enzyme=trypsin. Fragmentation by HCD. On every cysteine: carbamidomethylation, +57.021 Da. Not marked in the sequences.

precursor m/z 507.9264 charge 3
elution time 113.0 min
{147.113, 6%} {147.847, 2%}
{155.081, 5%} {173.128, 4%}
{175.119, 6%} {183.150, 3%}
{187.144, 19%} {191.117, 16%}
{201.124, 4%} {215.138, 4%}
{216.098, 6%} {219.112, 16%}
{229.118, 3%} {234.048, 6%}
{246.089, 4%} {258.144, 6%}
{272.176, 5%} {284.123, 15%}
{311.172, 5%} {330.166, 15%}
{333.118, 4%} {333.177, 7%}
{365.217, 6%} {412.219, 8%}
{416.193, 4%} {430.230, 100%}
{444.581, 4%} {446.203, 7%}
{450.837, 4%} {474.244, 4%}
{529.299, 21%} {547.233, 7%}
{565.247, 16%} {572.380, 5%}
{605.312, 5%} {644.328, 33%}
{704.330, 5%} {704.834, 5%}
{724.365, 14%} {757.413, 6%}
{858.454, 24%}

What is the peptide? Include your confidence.
FAMNTVTLDVPGEK
Match confidence: 0.99

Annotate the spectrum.
ion	m/z
y1	147.113
y3	333.177
y4	430.230
y5	529.299
y6	644.328
y7	757.413
y8	858.454
b2	219.112
b5	565.247
y2-H2O	258.144
y4-H2O	412.219
b5-H2O	547.233
a2	191.117
int. PG	155.081
int. TV-CO	173.128
int. TL-CO	187.144
int. TV	201.124
int. TL	215.138
int. NT	216.098
int. LD	229.118
int. MN	246.089
int. PGE	284.123
int. TLD	330.166

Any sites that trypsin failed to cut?
No.

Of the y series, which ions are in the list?
y1, y3, y4, y5, y6, y7 and y8.

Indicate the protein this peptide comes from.
Uncharacterized protein (Bd0498, Q6MQH0, Bdellovibrio bacteriovorus), residues 372 to 385.

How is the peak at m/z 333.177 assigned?
m/z 333.177 is assigned as y3, that is, the last 3 residues (GEK), charge 1+.